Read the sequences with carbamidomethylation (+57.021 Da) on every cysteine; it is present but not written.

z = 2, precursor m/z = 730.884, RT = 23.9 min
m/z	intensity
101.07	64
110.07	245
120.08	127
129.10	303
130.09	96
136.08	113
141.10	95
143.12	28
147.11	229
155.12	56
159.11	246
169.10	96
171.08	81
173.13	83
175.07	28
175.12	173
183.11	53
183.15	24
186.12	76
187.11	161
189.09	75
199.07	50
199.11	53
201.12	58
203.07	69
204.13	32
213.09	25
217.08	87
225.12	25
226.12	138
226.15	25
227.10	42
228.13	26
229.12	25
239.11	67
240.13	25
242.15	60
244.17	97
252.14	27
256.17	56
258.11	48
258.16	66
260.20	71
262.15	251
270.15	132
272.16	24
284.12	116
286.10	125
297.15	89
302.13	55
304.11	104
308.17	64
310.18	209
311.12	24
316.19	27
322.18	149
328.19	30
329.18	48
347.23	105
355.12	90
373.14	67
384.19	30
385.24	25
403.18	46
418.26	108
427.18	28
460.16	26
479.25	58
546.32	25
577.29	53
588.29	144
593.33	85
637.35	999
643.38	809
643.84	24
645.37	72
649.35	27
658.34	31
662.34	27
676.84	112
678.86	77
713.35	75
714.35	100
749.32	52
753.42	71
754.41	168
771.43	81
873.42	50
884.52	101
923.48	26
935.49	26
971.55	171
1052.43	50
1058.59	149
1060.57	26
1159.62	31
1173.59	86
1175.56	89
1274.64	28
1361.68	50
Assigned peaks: 147.11 [y1 +K] | 260.20 [y2 +L] | 347.23 [y3 +S] | 418.26 [y4 +A] | 546.32 [y5 +Q] | 643.38 [y6 +P] | 771.43 [y7 +Q] | 884.52 [y8 +L] | 971.55 [y9 +S] | 1058.59 [y10 +S] | 1159.62 [y11 +T] | 1274.64 [y12 +D] | 1361.68 [y13 +S] | 187.11 [b2 +VS] | 302.13 [b3 +D] | 403.18 [b4 +T] | 129.10 [y1-H2O] | 130.09 [y1-NH3] | 753.42 [y7-H2O] | 754.41 [y7-NH3] | 169.10 [b2-H2O] | 284.12 [b3-H2O] | 159.11 [a2] | 272.16 [internal-ASL] | 286.10 [internal-SDT-H2O] | 297.15 [internal-PQA] | 304.11 [internal-SDT] | 329.18 [internal-SLQ] | 384.19 [internal-PQAS] | 101.07 [imm(Q)]
Top hit: VSDTSSLQPQASLK (confidence 99%)
Modifications: none
Explained intensity: 40%
Order not fixed by the main ion series: none

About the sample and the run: Source species: Homo sapiens. Sample conditions: run type: fraction series; strain: MHCC97H; material: cells; health: hepatocellular carcinoma; method: Q Exactive, data-dependent LC-MS/MS. The experiment used HCD for fragmentation.